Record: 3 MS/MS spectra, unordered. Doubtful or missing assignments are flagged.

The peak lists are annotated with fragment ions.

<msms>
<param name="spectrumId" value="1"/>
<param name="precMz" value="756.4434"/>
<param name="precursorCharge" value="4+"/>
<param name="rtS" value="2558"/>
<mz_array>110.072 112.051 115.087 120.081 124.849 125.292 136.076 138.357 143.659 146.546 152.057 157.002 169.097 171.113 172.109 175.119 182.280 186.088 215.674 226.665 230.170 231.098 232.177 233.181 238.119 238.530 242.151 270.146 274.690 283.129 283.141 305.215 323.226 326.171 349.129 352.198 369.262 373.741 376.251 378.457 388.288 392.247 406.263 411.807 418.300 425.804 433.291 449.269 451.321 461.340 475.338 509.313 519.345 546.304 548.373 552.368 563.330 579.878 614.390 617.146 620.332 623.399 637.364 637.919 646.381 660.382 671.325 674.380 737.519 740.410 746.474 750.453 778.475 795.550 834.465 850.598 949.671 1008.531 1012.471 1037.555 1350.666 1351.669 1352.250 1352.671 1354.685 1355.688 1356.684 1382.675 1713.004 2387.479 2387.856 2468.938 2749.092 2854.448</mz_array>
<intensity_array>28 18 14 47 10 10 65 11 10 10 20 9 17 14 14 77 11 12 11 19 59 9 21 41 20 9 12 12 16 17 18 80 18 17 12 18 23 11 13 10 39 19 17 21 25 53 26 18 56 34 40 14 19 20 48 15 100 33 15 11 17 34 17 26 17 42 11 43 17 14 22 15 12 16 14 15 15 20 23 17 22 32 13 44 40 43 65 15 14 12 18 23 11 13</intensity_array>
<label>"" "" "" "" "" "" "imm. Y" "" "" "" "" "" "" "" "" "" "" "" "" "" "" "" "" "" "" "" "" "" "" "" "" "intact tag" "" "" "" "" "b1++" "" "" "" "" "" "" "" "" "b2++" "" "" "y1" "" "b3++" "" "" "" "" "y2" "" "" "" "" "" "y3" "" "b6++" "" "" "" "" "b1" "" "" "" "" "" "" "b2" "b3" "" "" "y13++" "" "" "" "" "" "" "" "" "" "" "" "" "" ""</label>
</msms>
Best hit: (tmtpro)-K(tmtpro)LVPLDYGEDDK(tmtpro)NATK(tmtpro) [75%]; or none of these [25%]

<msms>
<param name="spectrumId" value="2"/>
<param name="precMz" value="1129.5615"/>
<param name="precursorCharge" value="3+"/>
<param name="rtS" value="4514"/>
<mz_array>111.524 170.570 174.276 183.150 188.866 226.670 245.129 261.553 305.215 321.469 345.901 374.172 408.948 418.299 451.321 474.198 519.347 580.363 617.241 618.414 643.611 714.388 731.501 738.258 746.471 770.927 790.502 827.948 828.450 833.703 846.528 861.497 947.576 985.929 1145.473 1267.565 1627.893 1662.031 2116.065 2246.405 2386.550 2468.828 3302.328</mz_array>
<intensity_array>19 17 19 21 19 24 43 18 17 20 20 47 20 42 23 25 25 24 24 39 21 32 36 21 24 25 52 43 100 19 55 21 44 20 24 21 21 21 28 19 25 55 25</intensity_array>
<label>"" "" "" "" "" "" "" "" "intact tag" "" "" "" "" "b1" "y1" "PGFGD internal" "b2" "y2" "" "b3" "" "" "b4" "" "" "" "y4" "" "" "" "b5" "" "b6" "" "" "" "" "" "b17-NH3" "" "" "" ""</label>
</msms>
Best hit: (tmtpro)-LTVIDTPGFGDQINNENC(mmts)WEPIEK(tmtpro) [90%]
Mods: a TMTpro tag on the N-terminus, methylthio (MMTS) blocking on C18 and a TMTpro tag on K24; Species: Homo sapiens

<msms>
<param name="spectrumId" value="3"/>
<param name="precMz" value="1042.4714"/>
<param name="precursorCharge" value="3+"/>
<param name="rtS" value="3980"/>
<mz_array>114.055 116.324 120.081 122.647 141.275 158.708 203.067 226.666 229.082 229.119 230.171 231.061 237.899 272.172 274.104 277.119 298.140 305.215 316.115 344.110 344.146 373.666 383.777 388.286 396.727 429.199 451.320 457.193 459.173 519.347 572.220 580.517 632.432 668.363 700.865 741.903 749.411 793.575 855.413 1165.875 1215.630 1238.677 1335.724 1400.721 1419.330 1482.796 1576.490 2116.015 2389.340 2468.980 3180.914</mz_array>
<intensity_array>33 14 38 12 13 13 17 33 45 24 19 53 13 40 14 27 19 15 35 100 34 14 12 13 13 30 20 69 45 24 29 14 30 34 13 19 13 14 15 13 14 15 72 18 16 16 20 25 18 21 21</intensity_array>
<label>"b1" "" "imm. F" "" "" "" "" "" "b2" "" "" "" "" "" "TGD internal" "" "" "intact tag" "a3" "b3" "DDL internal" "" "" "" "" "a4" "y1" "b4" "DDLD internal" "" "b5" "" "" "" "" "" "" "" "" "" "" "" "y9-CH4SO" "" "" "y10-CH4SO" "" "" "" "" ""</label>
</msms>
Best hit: (ac)-ADDLDFETGDAGASATFPM(ox)QC(mmts)SALRK(tmtpro) [60%]; or none of these [40%]

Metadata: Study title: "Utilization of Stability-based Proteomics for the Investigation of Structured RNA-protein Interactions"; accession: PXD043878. Sample: Homo sapiens. LNCaP nuclear lysates treated with RNA ligands; SPROX, TPP or triple helix pulldown; iFASP digestion, TMT 16-plex labelling, offline C18 cleanup; LC-MS/MS on Orbitrap Exploris 480. Recorded for this sample: strain: LNCaP; material: nuclear lysate. Protein digestion was performed with trypsin. Run on Orbitrap Exploris 480, fragmented with HCD.